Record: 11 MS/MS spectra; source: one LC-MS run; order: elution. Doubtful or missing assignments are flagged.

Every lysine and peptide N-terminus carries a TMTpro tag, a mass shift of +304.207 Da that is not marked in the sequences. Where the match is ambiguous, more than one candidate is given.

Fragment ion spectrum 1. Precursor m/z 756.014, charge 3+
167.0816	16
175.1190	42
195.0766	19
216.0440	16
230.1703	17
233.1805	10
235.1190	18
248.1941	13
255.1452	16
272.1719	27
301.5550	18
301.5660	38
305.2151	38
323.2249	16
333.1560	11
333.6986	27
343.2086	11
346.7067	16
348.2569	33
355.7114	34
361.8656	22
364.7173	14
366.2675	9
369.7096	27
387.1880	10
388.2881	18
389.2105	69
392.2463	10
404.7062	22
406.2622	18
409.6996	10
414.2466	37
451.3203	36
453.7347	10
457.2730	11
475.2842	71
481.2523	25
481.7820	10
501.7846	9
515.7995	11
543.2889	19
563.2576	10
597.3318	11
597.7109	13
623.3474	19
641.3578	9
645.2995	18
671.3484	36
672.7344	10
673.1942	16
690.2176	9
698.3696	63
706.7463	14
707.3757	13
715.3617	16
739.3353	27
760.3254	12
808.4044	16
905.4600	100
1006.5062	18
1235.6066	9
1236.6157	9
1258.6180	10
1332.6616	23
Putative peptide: TS[+79.9663]PS[+79.9663]PPTQTPHQEAAPR
Confidence: very strong, 99%
Molecular formula: C84[13C]7H147N25[15N]2O36P2 | Calculated monoisotopic mass: 2265.0153 Da | Protein's organism: Mus musculus | Observed mass: 2265.020 Da
Peak annotations:
167.0816	16	?
175.1190	42	y(1)
195.0766	19	?
216.0440	16	?
230.1703	17	?
233.1805	10	?
235.1190	18	?
248.1941	13	?
255.1452	16	y(2)-17
272.1719	27	y(2)
301.5550	18	?
301.5660	38	?
305.2151	38	tag ion
323.2249	16	?
333.1560	11	?
333.6986	27	?
343.2086	11	y(3)
346.7067	16	?
348.2569	33	?
355.7114	34	?
361.8656	22	?
364.7173	14	?
366.2675	9	?
369.7096	27	?
387.1880	10	?
388.2881	18	?
389.2105	69	?
392.2463	10	?
404.7062	22	y(7)^2
406.2622	18	b(1)
409.6996	10	?
414.2466	37	y(4)
451.3203	36	?
453.7347	10	?
457.2730	11	?
475.2842	71	b(2)-98
481.2523	25	?
481.7820	10	?
501.7846	9	?
515.7995	11	?
543.2889	19	y(5)
563.2576	10	int. PHQEA
597.3318	11	?
597.7109	13	?
623.3474	19	?
641.3578	9	?
645.2995	18	?
671.3484	36	y(6)
672.7344	10	?
673.1942	16	?
690.2176	9	?
698.3696	63	?
706.7463	14	?
707.3757	13	?
715.3617	16	y(13)^2
739.3353	27	b(4)-98
760.3254	12	?
808.4044	16	y(7)
905.4600	100	y(8)
1006.5062	18	y(9)
1235.6066	9	y(11)
1236.6157	9	y(11) M+1
1258.6180	10	?
1332.6616	23	y(12)

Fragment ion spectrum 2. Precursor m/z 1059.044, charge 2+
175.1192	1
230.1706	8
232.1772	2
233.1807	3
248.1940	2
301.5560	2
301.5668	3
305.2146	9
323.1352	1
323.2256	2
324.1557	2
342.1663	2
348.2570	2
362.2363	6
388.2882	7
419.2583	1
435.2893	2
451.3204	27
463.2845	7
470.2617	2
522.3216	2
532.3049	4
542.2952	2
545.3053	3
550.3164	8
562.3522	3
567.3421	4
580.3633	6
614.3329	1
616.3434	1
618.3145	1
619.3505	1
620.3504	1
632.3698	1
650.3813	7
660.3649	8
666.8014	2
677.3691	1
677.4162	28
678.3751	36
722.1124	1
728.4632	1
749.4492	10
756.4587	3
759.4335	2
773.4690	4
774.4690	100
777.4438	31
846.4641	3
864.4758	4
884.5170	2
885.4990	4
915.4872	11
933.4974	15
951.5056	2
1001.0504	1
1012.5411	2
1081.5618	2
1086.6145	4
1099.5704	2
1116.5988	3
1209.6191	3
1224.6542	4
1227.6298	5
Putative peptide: GTSQVSS[+79.9663]PSQPPEK
Confidence: strong, 95%
Molecular formula: C75[13C]14H148N19[15N]4O33P | Calculated monoisotopic mass: 2116.0699 Da | Protein's organism: Mus musculus | Observed mass: 2116.073 Da
Peak annotations:
175.1192	1	?
230.1706	8	?
232.1772	2	?
233.1807	3	?
248.1940	2	?
301.5560	2	?
301.5668	3	?
305.2146	9	tag ion
323.1352	1	?
323.2256	2	?
324.1557	2	int. PPE
342.1663	2	?
348.2570	2	?
362.2363	6	b(1)
388.2882	7	?
419.2583	1	?
435.2893	2	a(2)
451.3204	27	y(1)
463.2845	7	b(2)
470.2617	2	?
522.3216	2	a(3)
532.3049	4	b(3)-18
542.2952	2	?
545.3053	3	?
550.3164	8	b(3)
562.3522	3	y(2)-18
567.3421	4	?
580.3633	6	y(2)
614.3329	1	?
616.3434	1	?
618.3145	1	?
619.3505	1	?
620.3504	1	?
632.3698	1	?
650.3813	7	a(4)
660.3649	8	b(4)-18
666.8014	2	?
677.3691	1	?
677.4162	28	y(3)
678.3751	36	b(4)
722.1124	1	?
728.4632	1	?
749.4492	10	a(5)
756.4587	3	y(4)-18
759.4335	2	b(5)-18
773.4690	4	?
774.4690	100	y(4)
777.4438	31	b(5)
846.4641	3	b(6)-18
864.4758	4	b(6)
884.5170	2	y(5)-18
885.4990	4	y(5)-17
915.4872	11	?
933.4974	15	b(7)-98
951.5056	2	?
1001.0504	1	?
1012.5411	2	?
1081.5618	2	?
1086.6145	4	y(7)
1099.5704	2	?
1116.5988	3	?
1209.6191	3	?
1224.6542	4	?
1227.6298	5	?

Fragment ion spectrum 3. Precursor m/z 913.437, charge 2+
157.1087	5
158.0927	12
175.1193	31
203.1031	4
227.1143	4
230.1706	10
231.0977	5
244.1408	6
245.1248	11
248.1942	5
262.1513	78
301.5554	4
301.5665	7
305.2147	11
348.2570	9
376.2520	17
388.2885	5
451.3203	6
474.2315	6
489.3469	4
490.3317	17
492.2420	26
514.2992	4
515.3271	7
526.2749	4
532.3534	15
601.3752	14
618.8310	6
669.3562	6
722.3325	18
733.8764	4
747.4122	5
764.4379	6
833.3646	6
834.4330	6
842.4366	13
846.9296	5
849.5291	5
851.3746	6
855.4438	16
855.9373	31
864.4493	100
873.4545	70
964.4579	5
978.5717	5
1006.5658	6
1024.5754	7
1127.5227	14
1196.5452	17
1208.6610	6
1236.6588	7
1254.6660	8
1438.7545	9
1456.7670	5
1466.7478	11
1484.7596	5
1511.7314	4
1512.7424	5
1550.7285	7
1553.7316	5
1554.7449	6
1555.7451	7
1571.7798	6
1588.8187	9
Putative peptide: ARS[+79.9663]YIETETESR
Confidence: very strong, 99%
Molecular formula: C67[13C]7H122N19[15N]2O30P | Calculated monoisotopic mass: 1824.8580 Da | Protein's organism: Mus musculus | Observed mass: 1824.859 Da
Peak annotations:
157.1087	5	y(1)-18
158.0927	12	y(1)-17
175.1193	31	y(1)
203.1031	4	int. ET-28
227.1143	4	?
230.1706	10	?
231.0977	5	int. ET
244.1408	6	y(2)-18
245.1248	11	y(2)-17
248.1942	5	?
262.1513	78	y(2)
301.5554	4	?
301.5665	7	?
305.2147	11	tag ion
348.2570	9	a(1)
376.2520	17	b(1)
388.2885	5	?
451.3203	6	?
474.2315	6	y(4)-18
489.3469	4	?
490.3317	17	?
492.2420	26	y(4)
514.2992	4	?
515.3271	7	b(2)-17
526.2749	4	?
532.3534	15	b(2)
601.3752	14	b(3)-98
618.8310	6	b(8)-98^2
669.3562	6	b(9)-98^2
722.3325	18	y(6)
733.8764	4	b(10)-98^2
747.4122	5	?
764.4379	6	b(4)-98
833.3646	6	y(7)-18
834.4330	6	?
842.4366	13	?
846.9296	5	?
849.5291	5	?
851.3746	6	y(7)
855.4438	16	?
855.9373	31	?
864.4493	100	p-98^2
873.4545	70	?
964.4579	5	y(8)
978.5717	5	?
1006.5658	6	b(6)-98
1024.5754	7	?
1127.5227	14	y(9)
1196.5452	17	y(10)-98
1208.6610	6	?
1236.6588	7	b(8)-98
1254.6660	8	?
1438.7545	9	?
1456.7670	5	?
1466.7478	11	b(10)-98
1484.7596	5	?
1511.7314	4	?
1512.7424	5	?
1550.7285	7	?
1553.7316	5	?
1554.7449	6	?
1555.7451	7	?
1571.7798	6	?
1588.8187	9	?

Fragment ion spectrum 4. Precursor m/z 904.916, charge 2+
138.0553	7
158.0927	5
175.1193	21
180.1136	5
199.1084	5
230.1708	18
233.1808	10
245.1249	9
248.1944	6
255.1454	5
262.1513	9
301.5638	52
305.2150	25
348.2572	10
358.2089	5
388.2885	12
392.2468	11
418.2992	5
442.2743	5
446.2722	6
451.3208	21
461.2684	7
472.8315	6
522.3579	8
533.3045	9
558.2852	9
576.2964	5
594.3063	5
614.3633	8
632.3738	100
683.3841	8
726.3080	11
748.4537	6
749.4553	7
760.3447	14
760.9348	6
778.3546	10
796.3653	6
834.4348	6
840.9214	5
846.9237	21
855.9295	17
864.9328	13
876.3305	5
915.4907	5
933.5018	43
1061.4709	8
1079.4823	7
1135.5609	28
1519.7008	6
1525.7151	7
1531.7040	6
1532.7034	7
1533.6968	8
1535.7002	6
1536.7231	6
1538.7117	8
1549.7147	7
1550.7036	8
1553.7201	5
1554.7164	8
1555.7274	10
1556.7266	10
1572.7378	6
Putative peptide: SS[+79.9663]DSDVSDVSAISR
Confidence: strong, 90%
Molecular formula: C63[13C]7H119N18[15N]2O33P | Calculated monoisotopic mass: 1807.8162 Da | Protein's organism: Mus musculus | Observed mass: 1807.817 Da
Peak annotations:
138.0553	7	?
158.0927	5	y(1)-17
175.1193	21	y(1)
180.1136	5	?
199.1084	5	?
230.1708	18	?
233.1808	10	?
245.1249	9	y(2)-17
248.1944	6	?
255.1454	5	?
262.1513	9	y(2)
301.5638	52	?
305.2150	25	tag ion
348.2572	10	?
358.2089	5	y(3)-17
388.2885	12	?
392.2468	11	b(1)
418.2992	5	?
442.2743	5	?
446.2722	6	y(4)
451.3208	21	?
461.2684	7	b(2)-98
472.8315	6	?
522.3579	8	?
533.3045	9	y(5)
558.2852	9	?
576.2964	5	b(3)-98
594.3063	5	?
614.3633	8	y(6)-18
632.3738	100	y(6)
683.3841	8	?
726.3080	11	?
748.4537	6	?
749.4553	7	?
760.3447	14	?
760.9348	6	?
778.3546	10	b(5)-98
796.3653	6	?
834.4348	6	y(8)
840.9214	5	?
846.9237	21	?
855.9295	17	p-98^2
864.9328	13	?
876.3305	5	b(5)
915.4907	5	y(9)-18
933.5018	43	y(9)
1061.4709	8	?
1079.4823	7	b(8)-98
1135.5609	28	y(11)
1519.7008	6	?
1525.7151	7	?
1531.7040	6	?
1532.7034	7	?
1533.6968	8	?
1535.7002	6	?
1536.7231	6	?
1538.7117	8	?
1549.7147	7	?
1550.7036	8	?
1553.7201	5	?
1554.7164	8	?
1555.7274	10	?
1556.7266	10	?
1572.7378	6	?

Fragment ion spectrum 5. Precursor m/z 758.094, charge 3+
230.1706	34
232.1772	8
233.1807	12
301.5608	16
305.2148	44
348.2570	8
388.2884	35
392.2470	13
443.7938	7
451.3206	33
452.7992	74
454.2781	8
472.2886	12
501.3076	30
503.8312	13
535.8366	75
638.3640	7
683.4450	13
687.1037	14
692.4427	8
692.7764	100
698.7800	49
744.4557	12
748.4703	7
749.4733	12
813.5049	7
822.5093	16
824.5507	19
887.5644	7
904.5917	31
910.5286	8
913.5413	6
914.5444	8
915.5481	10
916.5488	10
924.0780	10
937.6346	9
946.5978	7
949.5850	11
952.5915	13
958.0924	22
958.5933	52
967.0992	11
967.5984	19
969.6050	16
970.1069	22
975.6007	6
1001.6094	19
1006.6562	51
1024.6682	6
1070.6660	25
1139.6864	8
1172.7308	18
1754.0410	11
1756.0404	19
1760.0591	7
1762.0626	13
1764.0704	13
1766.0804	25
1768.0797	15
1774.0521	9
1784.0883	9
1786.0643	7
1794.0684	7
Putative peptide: SKLS[+79.9663]PS[+79.9663]PSLRK
Confidence: very strong, 99%
Molecular formula: C76[13C]21H171N19[15N]6O31P2 | Calculated monoisotopic mass: 2271.2575 Da | Protein's organism: Mus musculus | Observed mass: 2271.260 Da
Peak annotations:
230.1706	34	?
232.1772	8	?
233.1807	12	?
301.5608	16	?
305.2148	44	tag ion
348.2570	8	?
388.2884	35	?
392.2470	13	b(1)
443.7938	7	y(5)-18^2
451.3206	33	y(1)
452.7992	74	y(5)^2
454.2781	8	int. PSLR
472.2886	12	?
501.3076	30	?
503.8312	13	b(4)-98^2
535.8366	75	y(7)-98^2
638.3640	7	?
683.4450	13	?
687.1037	14	?
692.4427	8	?
692.7764	100	?
698.7800	49	?
744.4557	12	?
748.4703	7	?
749.4733	12	?
813.5049	7	?
822.5093	16	?
824.5507	19	b(2)
887.5644	7	y(5)-17
904.5917	31	y(5)
910.5286	8	?
913.5413	6	?
914.5444	8	?
915.5481	10	?
916.5488	10	?
924.0780	10	?
937.6346	9	b(3)
946.5978	7	?
949.5850	11	?
952.5915	13	?
958.0924	22	?
958.5933	52	?
967.0992	11	?
967.5984	19	?
969.6050	16	?
970.1069	22	?
975.6007	6	?
1001.6094	19	?
1006.6562	51	b(4)-98
1024.6682	6	?
1070.6660	25	y(7)-98
1139.6864	8	?
1172.7308	18	?
1754.0410	11	?
1756.0404	19	?
1760.0591	7	?
1762.0626	13	?
1764.0704	13	?
1766.0804	25	?
1768.0797	15	?
1774.0521	9	?
1784.0883	9	?
1786.0643	7	?
1794.0684	7	?

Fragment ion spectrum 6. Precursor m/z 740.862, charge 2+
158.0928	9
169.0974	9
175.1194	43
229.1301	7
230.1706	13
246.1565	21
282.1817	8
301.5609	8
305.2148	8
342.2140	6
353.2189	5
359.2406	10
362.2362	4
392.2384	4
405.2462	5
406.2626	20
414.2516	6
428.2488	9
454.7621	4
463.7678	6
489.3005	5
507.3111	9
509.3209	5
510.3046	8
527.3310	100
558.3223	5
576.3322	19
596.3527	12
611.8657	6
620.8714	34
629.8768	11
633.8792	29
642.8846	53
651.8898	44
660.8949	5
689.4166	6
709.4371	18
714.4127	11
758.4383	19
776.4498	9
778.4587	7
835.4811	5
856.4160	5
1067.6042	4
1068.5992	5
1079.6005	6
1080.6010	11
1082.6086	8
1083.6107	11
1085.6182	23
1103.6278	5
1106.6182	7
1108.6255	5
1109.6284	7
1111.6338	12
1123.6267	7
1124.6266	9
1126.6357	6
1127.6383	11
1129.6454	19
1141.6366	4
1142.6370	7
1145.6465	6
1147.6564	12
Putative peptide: TTS[+79.9663]IS[+79.9663]PALAR
Confidence: very strong, 98%
Molecular formula: C51[13C]7H104N14[15N]2O24P2 | Calculated monoisotopic mass: 1479.7060 Da | Protein's organism: Mus musculus | Observed mass: 1479.709 Da
Peak annotations:
158.0928	9	y(1)-17
169.0974	9	?
175.1194	43	y(1)
229.1301	7	y(2)-17
230.1706	13	?
246.1565	21	y(2)
282.1817	8	int. PAL
301.5609	8	?
305.2148	8	tag ion
342.2140	6	y(3)-17
353.2189	5	int. PALA
359.2406	10	y(3)
362.2362	4	?
392.2384	4	?
405.2462	5	?
406.2626	20	b(1)
414.2516	6	?
428.2488	9	?
454.7621	4	?
463.7678	6	?
489.3005	5	b(2)-18
507.3111	9	b(2)
509.3209	5	?
510.3046	8	y(5)-17
527.3310	100	y(5)
558.3223	5	?
576.3322	19	b(3)-98
596.3527	12	y(6)-98
611.8657	6	?
620.8714	34	?
629.8768	11	?
633.8792	29	?
642.8846	53	?
651.8898	44	?
660.8949	5	?
689.4166	6	b(4)-98
709.4371	18	y(7)-98
714.4127	11	?
758.4383	19	?
776.4498	9	?
778.4587	7	?
835.4811	5	?
856.4160	5	b(5)-98
1067.6042	4	?
1068.5992	5	?
1079.6005	6	?
1080.6010	11	?
1082.6086	8	?
1083.6107	11	?
1085.6182	23	?
1103.6278	5	?
1106.6182	7	?
1108.6255	5	?
1109.6284	7	?
1111.6338	12	?
1123.6267	7	?
1124.6266	9	?
1126.6357	6	?
1127.6383	11	?
1129.6454	19	?
1141.6366	4	?
1142.6370	7	?
1145.6465	6	?
1147.6564	12	?

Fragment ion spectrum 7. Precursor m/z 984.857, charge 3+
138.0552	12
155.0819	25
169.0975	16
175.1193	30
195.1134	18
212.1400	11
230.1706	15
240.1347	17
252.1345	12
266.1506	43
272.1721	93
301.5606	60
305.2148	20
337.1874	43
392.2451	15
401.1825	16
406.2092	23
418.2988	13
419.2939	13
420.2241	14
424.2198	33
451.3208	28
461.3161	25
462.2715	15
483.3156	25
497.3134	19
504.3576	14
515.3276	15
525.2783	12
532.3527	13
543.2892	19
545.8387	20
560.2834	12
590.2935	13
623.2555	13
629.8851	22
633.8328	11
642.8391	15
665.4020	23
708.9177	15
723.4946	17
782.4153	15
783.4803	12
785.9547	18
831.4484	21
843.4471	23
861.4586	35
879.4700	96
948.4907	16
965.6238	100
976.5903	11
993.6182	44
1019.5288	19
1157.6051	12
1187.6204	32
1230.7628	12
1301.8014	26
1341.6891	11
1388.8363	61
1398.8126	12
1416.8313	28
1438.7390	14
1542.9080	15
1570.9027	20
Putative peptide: RAPPGPLPPAASPGPPAAS[+79.9663]PPAAPSSPR
Confidence: strong, 95%
Molecular formula: C123[13C]7H208N35[15N]2O39P | Calculated monoisotopic mass: 2951.5343 Da | Protein's organism: Mus musculus | Observed mass: 2951.549 Da
Peak annotations:
138.0552	12	?
155.0819	25	int. PG
169.0975	16	int. AP
175.1193	30	y(1)
195.1134	18	int. PP
212.1400	11	?
230.1706	15	?
240.1347	17	int. PAA
252.1345	12	int. PPG
266.1506	43	int. APP
272.1721	93	y(2)
301.5606	60	?
305.2148	20	tag ion
337.1874	43	int. PPAA
392.2451	15	b(5)^2
401.1825	16	?
406.2092	23	?
418.2988	13	?
419.2939	13	?
420.2241	14	int. PGPPA
424.2198	33	int. PPAAS
451.3208	28	?
461.3161	25	b(1)
462.2715	15	int. PPGPL
483.3156	25	?
497.3134	19	b(7)^2
504.3576	14	a(2)
515.3276	15	b(2)-17
525.2783	12	y(5)-18
532.3527	13	b(2)
543.2892	19	y(5)
545.8387	20	b(8)^2
560.2834	12	?
590.2935	13	?
623.2555	13	?
629.8851	22	b(10)^2
633.8328	11	?
642.8391	15	y(14)-98^2
665.4020	23	b(11)^2
708.9177	15	b(12)^2
723.4946	17	?
782.4153	15	y(8)
783.4803	12	b(5)
785.9547	18	b(14)^2
831.4484	21	?
843.4471	23	?
861.4586	35	y(9)-18
879.4700	96	y(9)
948.4907	16	y(10)-98
965.6238	100	a(7)
976.5903	11	b(7)-17
993.6182	44	b(7)
1019.5288	19	y(11)-98
1157.6051	12	?
1187.6204	32	y(13)-98
1230.7628	12	?
1301.8014	26	?
1341.6891	11	y(15)-98
1388.8363	61	a(12)
1398.8126	12	b(12)-18
1416.8313	28	b(12)
1438.7390	14	y(16)-98
1542.9080	15	a(14)
1570.9027	20	b(14)

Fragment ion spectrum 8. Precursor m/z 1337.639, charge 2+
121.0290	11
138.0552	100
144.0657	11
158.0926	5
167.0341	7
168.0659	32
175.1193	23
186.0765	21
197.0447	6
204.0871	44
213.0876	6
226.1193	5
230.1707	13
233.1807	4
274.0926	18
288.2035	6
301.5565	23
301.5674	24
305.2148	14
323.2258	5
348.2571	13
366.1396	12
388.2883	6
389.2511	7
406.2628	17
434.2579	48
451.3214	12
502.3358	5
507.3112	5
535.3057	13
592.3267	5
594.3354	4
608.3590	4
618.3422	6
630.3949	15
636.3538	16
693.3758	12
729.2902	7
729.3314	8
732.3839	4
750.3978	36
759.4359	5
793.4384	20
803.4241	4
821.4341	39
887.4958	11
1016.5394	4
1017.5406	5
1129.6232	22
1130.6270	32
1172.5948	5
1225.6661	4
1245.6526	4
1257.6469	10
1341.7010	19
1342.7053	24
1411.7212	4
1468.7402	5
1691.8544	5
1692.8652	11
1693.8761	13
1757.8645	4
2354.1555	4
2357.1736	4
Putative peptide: ETTGGAPTM[+15.9949]S[+79.9663]PDLEQEQLTIR
Confidence: moderate, 65%
Competing matches: ETTGGAPT[+79.9663]M[+15.9949]SPDLEQEQLTIR [very weak, 35%]
Positional isomers that this scan does not fully resolve.
Protein's organism: Mus musculus | Observed mass: 2673.263 Da
Peak annotations for the first candidate:
121.0290	11	?
138.0552	100	?
144.0657	11	?
158.0926	5	y(1)-17
167.0341	7	?
168.0659	32	?
175.1193	23	y(1)
186.0765	21	?
197.0447	6	?
204.0871	44	?
213.0876	6	?
226.1193	5	int. GAP
230.1707	13	?
233.1807	4	?
274.0926	18	?
288.2035	6	y(2)
301.5565	23	?
301.5674	24	?
305.2148	14	tag ion
323.2258	5	?
348.2571	13	?
366.1396	12	?
388.2883	6	?
389.2511	7	y(3)
406.2628	17	a(1)
434.2579	48	b(1)
451.3214	12	?
502.3358	5	y(4)
507.3112	5	a(2)
535.3057	13	b(2)
592.3267	5	?
594.3354	4	?
608.3590	4	a(3)
618.3422	6	b(3)-18
630.3949	15	y(5)
636.3538	16	b(3)
693.3758	12	b(4)
729.2902	7	?
729.3314	8	?
732.3839	4	b(5)-18
750.3978	36	b(5)
759.4359	5	y(6)
793.4384	20	a(6)
803.4241	4	b(6)-18
821.4341	39	b(6)
887.4958	11	y(7)
1016.5394	4	y(8)
1017.5406	5	y(8) M+1
1129.6232	22	y(9)
1130.6270	32	?
1172.5948	5	?
1225.6661	4	?
1245.6526	4	?
1257.6469	10	?
1341.7010	19	y(11)
1342.7053	24	y(11) M+1
1411.7212	4	?
1468.7402	5	?
1691.8544	5	?
1692.8652	11	?
1693.8761	13	?
1757.8645	4	?
2354.1555	4	?
2357.1736	4	?

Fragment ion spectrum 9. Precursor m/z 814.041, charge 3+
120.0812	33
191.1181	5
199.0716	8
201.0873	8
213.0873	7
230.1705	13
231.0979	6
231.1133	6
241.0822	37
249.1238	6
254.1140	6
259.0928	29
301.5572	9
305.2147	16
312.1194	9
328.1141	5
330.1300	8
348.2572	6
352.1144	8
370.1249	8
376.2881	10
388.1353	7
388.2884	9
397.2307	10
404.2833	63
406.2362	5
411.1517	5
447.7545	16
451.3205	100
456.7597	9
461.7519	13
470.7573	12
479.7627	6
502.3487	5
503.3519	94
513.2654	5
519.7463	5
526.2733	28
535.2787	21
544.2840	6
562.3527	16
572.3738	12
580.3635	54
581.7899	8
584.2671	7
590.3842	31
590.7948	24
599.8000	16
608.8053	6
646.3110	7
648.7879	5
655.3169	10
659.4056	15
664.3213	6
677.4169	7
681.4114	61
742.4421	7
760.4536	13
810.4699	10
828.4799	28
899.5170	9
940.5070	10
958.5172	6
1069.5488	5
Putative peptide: VVSST[+79.9663]S[+79.9663]EEEEAFTEK
Confidence: strong, 90%
Competing matches: VVSS[+79.9663]TS[+79.9663]EEEEAFTEK [very weak, 10%]
Positional isomers that this scan does not fully resolve.
Molecular formula: C86[13C]14H162N18[15N]4O43P2 | Calculated monoisotopic mass: 2439.0992 Da | Protein's organism: Mus musculus | Observed mass: 2439.101 Da
Peak annotations for the first candidate:
120.0812	33	imm. F
191.1181	5	?
199.0716	8	?
201.0873	8	int. EA
213.0873	7	int. TE-18
230.1705	13	?
231.0979	6	int. TE
231.1133	6	int. FT-18
241.0822	37	int. EE-18
249.1238	6	int. FT
254.1140	6	?
259.0928	29	int. EE
301.5572	9	?
305.2147	16	tag ion
312.1194	9	int. EEA-18
328.1141	5	?
330.1300	8	int. EEA
348.2572	6	?
352.1144	8	?
370.1249	8	int. EEE-18
376.2881	10	a(1)
388.1353	7	int. EEE
388.2884	9	?
397.2307	10	?
404.2833	63	b(1)
406.2362	5	?
411.1517	5	?
447.7545	16	?
451.3205	100	y(1)
456.7597	9	?
461.7519	13	?
470.7573	12	?
479.7627	6	?
502.3487	5	?
503.3519	94	b(2)
513.2654	5	?
519.7463	5	?
526.2733	28	?
535.2787	21	?
544.2840	6	?
562.3527	16	y(2)-18
572.3738	12	b(3)-18
580.3635	54	y(2)
581.7899	8	?
584.2671	7	?
590.3842	31	b(3)
590.7948	24	?
599.8000	16	?
608.8053	6	?
646.3110	7	?
648.7879	5	?
655.3169	10	?
659.4056	15	b(4)-18
664.3213	6	?
677.4169	7	b(4)
681.4114	61	y(3)
742.4421	7	?
760.4536	13	b(5)-98
810.4699	10	y(4)-18
828.4799	28	y(4)
899.5170	9	y(5)
940.5070	10	?
958.5172	6	?
1069.5488	5	?

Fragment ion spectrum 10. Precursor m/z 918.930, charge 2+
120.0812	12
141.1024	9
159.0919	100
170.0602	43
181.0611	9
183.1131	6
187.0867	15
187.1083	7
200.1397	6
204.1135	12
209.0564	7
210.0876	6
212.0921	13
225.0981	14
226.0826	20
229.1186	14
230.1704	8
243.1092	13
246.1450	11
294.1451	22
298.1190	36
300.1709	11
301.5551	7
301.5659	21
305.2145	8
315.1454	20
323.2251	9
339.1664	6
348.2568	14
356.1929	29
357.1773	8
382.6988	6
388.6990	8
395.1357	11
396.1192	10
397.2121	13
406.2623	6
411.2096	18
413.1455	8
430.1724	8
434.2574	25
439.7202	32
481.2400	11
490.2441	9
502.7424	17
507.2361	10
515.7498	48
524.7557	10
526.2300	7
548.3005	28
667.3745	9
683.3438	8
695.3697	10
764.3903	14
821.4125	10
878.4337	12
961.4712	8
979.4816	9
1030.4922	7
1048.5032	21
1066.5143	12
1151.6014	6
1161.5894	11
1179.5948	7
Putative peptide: ENFS[+79.9663]GGTSLWQNI
Confidence: very strong, 99%
Molecular formula: C72[13C]7H119N18[15N]2O28P | Calculated monoisotopic mass: 1835.8416 Da | Protein's organism: Mus musculus | Observed mass: 1835.845 Da
Peak annotations:
120.0812	12	imm. F
141.1024	9	?
159.0919	100	imm. W
170.0602	43	?
181.0611	9	?
183.1131	6	?
187.0867	15	?
187.1083	7	?
200.1397	6	?
204.1135	12	?
209.0564	7	?
210.0876	6	?
212.0921	13	?
225.0981	14	?
226.0826	20	?
229.1186	14	y(2)-17
230.1704	8	?
243.1092	13	?
246.1450	11	y(2)
294.1451	22	?
298.1190	36	?
300.1709	11	?
301.5551	7	?
301.5659	21	?
305.2145	8	tag ion
315.1454	20	?
323.2251	9	?
339.1664	6	?
348.2568	14	?
356.1929	29	y(3)-18
357.1773	8	y(3)-17
382.6988	6	?
388.6990	8	?
395.1357	11	?
396.1192	10	?
397.2121	13	?
406.2623	6	a(1)
411.2096	18	?
413.1455	8	?
430.1724	8	?
434.2574	25	b(1)
439.7202	32	?
481.2400	11	?
490.2441	9	?
502.7424	17	?
507.2361	10	?
515.7498	48	?
524.7557	10	?
526.2300	7	?
548.3005	28	b(2)
667.3745	9	a(3)
683.3438	8	?
695.3697	10	b(3)
764.3903	14	b(4)-98
821.4125	10	b(5)-98
878.4337	12	b(6)-98
961.4712	8	?
979.4816	9	b(7)-98
1030.4922	7	?
1048.5032	21	?
1066.5143	12	b(8)-98
1151.6014	6	?
1161.5894	11	?
1179.5948	7	b(9)-98

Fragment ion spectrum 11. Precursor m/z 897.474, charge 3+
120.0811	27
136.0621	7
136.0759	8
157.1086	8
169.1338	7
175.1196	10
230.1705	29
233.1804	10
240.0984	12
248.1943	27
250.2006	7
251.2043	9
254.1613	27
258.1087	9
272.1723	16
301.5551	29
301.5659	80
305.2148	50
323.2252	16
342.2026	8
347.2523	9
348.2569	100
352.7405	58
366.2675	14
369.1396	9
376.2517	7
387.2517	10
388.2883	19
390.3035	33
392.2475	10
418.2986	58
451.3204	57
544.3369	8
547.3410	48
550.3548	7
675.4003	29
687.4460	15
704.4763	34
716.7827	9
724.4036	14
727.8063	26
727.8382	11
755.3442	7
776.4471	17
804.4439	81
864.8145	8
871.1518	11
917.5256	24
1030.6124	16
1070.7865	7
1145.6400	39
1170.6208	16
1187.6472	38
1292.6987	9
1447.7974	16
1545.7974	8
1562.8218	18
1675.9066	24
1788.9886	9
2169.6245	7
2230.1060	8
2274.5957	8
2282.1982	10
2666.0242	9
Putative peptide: LEQEILDFIGNNES[+79.9663]PRK
Confidence: very strong, 99%
Molecular formula: C103[13C]14H191N26[15N]4O39P | Calculated monoisotopic mass: 2689.3973 Da | Protein's organism: Mus musculus | Observed mass: 2689.400 Da
Peak annotations:
120.0811	27	imm. F
136.0621	7	?
136.0759	8	?
157.1086	8	?
169.1338	7	?
175.1196	10	?
230.1705	29	?
233.1804	10	?
240.0984	12	int. EQ-18
248.1943	27	?
250.2006	7	?
251.2043	9	?
254.1613	27	int. PR
258.1087	9	int. EQ
272.1723	16	?
301.5551	29	?
301.5659	80	?
305.2148	50	tag ion
323.2252	16	?
342.2026	8	int. ILD
347.2523	9	?
348.2569	100	?
352.7405	58	y(3)^2
366.2675	14	?
369.1396	9	?
376.2517	7	?
387.2517	10	y(4)-98^2
388.2883	19	?
390.3035	33	a(1)
392.2475	10	?
418.2986	58	b(1)
451.3204	57	y(1)
544.3369	8	?
547.3410	48	b(2)
550.3548	7	?
675.4003	29	b(3)
687.4460	15	y(3)-17
704.4763	34	y(3)
716.7827	9	?
724.4036	14	y(10)-98^2
727.8063	26	?
727.8382	11	?
755.3442	7	?
776.4471	17	a(4)
804.4439	81	b(4)
864.8145	8	p-98^3
871.1518	11	?
917.5256	24	b(5)
1030.6124	16	b(6)
1070.7865	7	?
1145.6400	39	b(7)
1170.6208	16	?
1187.6472	38	y(8)-98
1292.6987	9	b(8)
1447.7974	16	y(10)-98
1545.7974	8	?
1562.8218	18	y(11)-98
1675.9066	24	y(12)-98
1788.9886	9	y(13)-98
2169.6245	7	?
2230.1060	8	?
2274.5957	8	?
2282.1982	10	?
2666.0242	9	?

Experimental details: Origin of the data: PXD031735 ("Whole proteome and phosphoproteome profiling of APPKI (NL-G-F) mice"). Organism(s): Mus musculus. Experimental condition: material: brain. Proteolysis was carried out with trypsin. Fragmentation was carried out by HCD, with Q Exactive HF as the instrument.